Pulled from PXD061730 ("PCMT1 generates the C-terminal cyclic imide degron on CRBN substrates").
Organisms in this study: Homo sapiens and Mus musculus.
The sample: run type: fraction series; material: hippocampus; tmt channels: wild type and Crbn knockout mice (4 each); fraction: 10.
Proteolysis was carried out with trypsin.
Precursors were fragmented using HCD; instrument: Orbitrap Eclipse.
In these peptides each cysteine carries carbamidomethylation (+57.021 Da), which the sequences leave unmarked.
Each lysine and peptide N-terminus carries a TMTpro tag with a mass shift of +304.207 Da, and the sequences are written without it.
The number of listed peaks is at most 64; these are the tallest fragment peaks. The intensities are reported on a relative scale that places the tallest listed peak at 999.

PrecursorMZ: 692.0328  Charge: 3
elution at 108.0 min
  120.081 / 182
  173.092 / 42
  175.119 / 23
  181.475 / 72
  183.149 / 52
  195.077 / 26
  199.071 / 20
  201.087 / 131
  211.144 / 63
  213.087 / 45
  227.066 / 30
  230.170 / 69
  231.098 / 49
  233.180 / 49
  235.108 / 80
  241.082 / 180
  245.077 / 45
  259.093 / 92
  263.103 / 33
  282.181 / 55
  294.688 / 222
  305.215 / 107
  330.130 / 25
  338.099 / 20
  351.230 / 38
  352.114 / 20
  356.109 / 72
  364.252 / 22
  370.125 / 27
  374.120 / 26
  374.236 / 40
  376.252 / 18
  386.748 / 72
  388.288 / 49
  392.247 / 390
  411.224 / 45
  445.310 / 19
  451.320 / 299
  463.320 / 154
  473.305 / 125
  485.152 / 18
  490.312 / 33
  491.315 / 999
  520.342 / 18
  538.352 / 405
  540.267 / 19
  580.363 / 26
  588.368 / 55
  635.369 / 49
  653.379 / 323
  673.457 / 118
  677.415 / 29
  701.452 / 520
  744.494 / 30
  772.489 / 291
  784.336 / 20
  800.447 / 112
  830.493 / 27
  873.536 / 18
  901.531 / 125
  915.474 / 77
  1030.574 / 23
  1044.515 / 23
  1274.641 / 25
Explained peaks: 120.081 immonium F, 173.092 internal AE-CO, 183.149 internal PL-CO, 201.087 internal AE, 211.144 internal PL, 227.066 internal ED-H2O, 231.098 internal EE-CO, 235.108 internal DF-CO, 241.082 internal EE-H2O, 245.077 internal ED, 259.093 internal EE, 263.103 internal DF, 282.181 internal PLA, 305.215 intact tag, 330.130 internal AEE, 356.109 internal EED-H2O, 364.252 a1, 374.120 internal EED, 392.247 b1, 411.224 internal PLAE, 451.320 y1, 463.320 a2, 473.305 b2-H2O, 491.315 b2, 520.342 y2-H2O, 538.352 y2, 540.267 internal PLAEE, 588.368 b3, 635.369 y3-H2O, 653.379 y3, 673.457 a4, 701.452 b4, 744.494 a5, 772.489 b5, 800.447 y4, 873.536 a6, 901.531 b6, 915.474 y5, 1030.574 b7, 1044.515 y6, 1274.641 b9
Possible peptides:
#1 SVPLAEEEDFDSK (very strong)
PTMs: only the fixed ones; Theoretical neutral mass: 2073.0763 Da; Precursor mass error: +0.1 ppm; Explained intensity: 85%; Bond coverage: 12 of 12